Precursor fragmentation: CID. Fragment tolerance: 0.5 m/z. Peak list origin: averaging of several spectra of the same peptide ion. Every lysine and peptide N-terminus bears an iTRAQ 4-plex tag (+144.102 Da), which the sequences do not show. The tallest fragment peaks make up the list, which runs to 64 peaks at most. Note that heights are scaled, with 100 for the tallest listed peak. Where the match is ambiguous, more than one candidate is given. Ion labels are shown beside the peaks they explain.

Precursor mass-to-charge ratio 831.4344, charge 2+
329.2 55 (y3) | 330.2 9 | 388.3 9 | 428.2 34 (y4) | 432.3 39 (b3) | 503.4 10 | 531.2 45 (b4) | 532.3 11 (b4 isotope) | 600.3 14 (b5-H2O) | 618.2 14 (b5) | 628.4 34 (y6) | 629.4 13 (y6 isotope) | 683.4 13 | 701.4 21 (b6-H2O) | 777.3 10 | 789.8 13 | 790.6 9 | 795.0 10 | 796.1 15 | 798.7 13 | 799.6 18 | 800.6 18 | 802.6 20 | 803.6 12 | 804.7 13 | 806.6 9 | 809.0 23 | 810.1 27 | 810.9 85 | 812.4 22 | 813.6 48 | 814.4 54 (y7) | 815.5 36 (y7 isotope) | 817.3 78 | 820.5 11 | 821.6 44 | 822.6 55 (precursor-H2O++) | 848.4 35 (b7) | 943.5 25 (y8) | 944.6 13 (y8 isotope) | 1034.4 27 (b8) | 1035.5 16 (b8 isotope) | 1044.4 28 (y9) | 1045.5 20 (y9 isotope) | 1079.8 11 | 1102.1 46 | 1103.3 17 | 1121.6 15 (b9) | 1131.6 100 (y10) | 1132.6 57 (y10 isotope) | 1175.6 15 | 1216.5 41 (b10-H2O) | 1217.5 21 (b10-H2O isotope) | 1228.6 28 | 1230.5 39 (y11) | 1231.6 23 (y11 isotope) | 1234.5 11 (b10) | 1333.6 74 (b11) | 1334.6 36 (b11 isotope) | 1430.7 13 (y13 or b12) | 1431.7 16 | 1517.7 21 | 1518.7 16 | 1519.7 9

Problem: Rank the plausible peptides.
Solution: SAEVSTEWSIVPGR
Posterior probability: 0.99